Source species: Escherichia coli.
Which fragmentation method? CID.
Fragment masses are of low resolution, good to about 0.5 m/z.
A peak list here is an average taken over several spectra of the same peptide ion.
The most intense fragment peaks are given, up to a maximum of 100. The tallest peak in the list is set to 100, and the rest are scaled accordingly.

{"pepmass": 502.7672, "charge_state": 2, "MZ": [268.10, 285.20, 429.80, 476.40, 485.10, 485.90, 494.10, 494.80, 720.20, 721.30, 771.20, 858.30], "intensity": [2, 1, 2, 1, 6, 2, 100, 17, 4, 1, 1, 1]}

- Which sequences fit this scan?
  1. QRPFGGQSK	very strong

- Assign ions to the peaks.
  prec-H2O 2+ 494.10 | y7 720.20 | b2-NH3 268.10 | b7 771.20 | y7 13C 721.30

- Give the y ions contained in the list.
  y7.

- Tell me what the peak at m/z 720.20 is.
  What appears at m/z 720.20 is y7, namely the last 7 residues (PFGGQSK), charge 1+.

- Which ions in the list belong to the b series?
  b7.